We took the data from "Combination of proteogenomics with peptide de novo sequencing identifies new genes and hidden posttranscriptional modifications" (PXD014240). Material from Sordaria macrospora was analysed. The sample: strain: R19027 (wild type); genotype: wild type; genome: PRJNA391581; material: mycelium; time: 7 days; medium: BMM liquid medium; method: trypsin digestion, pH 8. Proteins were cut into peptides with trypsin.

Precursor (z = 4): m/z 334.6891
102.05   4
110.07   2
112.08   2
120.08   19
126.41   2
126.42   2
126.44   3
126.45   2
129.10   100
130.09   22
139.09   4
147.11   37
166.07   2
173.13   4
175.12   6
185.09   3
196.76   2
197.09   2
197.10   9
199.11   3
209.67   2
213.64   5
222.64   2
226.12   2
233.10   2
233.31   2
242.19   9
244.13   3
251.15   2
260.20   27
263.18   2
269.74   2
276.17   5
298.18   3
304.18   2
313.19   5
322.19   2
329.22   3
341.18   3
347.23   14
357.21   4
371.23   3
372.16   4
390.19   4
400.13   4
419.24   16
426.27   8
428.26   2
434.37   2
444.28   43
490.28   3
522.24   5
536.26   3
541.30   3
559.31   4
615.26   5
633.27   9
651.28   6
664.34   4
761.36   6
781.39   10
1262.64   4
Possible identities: {"LKEMFKDPSLK": 0.99}
Mods: none
Monoisotopic mass: 1334.7268 Da
Error: +0.4 ppm
Bond coverage: 7 of 10
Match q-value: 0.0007
From protein: isopentenyl-diphosphate Delta-isomerase (SMACR_04800, A0A8S9A3L4)
Residues: 208-218
Residues the ladder does not order: L1-K2, M4-K6
Fragment matches:
ion	m/z
imm. E	102.05
imm. F	120.08
y1-H2O	129.10
y1-NH3	130.09
y1	147.11
int. PS	185.09
y4-H2O(2+)	213.64
y4(2+)	222.64
b2	242.19
int. KD	244.13
y2	260.20
int. FK	276.17
int. PSL	298.18
y3-H2O	329.22
int. KDP	341.18
y3	347.23
b3	371.23
y4-H2O	426.27
y4	444.28
int. MFKD	522.24
int. KEMF	536.26
y5-H2O	541.30
y5	559.31